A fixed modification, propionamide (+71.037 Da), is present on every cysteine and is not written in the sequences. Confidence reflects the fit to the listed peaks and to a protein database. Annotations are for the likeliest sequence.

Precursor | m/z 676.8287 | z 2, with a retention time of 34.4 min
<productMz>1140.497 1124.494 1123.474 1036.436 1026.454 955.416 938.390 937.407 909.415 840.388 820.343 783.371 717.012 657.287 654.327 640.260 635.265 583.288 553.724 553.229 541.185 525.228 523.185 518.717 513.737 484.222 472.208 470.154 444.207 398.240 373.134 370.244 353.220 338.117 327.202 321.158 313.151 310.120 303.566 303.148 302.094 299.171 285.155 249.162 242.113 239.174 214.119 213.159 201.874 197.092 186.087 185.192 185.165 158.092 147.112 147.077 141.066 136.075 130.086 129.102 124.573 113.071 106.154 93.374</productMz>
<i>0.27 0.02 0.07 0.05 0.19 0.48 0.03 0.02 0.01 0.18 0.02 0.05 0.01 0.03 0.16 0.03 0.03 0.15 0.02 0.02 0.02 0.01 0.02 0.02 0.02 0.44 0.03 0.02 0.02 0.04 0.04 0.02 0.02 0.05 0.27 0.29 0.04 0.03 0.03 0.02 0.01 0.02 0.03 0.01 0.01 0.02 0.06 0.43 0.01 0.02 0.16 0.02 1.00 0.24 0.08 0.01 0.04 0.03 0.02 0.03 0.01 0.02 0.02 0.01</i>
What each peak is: 147.11: y1 +K | 321.16: y2 +C | 484.22: y3 +Y | 583.29: y4 +V | 654.33: y5 +A | 783.37: y6 +E | 840.39: y7 +G | 955.42: y8 +N(deam) | 1026.45: y9 +A | 1140.50: y10 +N | 213.16: b2 +LV | 327.20: b3 +N | 398.24: b4 +A | 129.10: y1-H2O | 130.09: y1-NH3 | 303.15: y2-H2O | 937.41: y8-H2O | 938.39: y8-NH3 | 1123.47: y10-NH3 | 185.17: a2 | 370.24: a4 | 158.09: int NA-CO | 186.09: int NA | 214.12: int VN | 285.16: int VNA | 310.12: int YC-CO | 338.12: int YC | 373.13: int AN(deam)GE | 136.08: immonium Y
Hits:
  LVNAN(deam)GEAVYCK	0.99
PTMs: deamidation on N5; Chemical formula: C58H93N15O20S; Theoretical neutral mass: 1351.6442 Da; Precursor mass error: -1.0 ppm; Matched intensity: 87%; Cleavages seen: 10 of 11; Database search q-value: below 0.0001; Taxon: Bos taurus; Residues the ladder does not order: L1-V2

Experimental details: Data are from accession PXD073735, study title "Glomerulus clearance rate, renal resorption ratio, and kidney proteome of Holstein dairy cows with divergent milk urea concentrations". Taxon: Bos taurus. Protease used: trypsin. Spectra from Q Exactive HF.